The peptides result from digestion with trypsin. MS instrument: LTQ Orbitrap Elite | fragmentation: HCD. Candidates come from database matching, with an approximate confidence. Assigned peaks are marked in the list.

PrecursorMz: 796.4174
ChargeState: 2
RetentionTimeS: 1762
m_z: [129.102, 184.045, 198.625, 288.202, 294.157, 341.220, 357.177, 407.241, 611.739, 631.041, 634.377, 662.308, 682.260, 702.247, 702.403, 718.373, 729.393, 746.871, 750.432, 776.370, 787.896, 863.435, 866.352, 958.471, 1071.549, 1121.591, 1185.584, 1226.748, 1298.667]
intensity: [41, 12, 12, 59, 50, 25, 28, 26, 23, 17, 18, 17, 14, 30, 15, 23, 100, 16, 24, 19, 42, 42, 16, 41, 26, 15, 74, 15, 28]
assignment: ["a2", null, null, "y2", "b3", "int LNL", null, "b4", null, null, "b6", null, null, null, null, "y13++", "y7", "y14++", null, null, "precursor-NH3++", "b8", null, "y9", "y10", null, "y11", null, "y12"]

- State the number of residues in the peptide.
  It contains 15 residues.

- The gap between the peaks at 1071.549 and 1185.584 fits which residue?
  The peaks are 114.035 apart, matching asparagine (N) with residue mass 114.043.

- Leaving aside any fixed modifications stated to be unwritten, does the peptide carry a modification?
  No modifications to list.

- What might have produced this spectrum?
  1. VGHLNLNDPSAADLR (0.99)

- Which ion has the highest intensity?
  The annotation at m/z 729.393 is y7, which stands for the last 7 residues (PSAADLR), charge 1+.

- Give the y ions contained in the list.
  y2, y7, y9, y10, y11, y12, y13 and y14.

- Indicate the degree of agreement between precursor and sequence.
  A theoretical m/z of 796.4130 puts the error at +5.5 ppm.

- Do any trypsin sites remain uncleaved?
  Zero.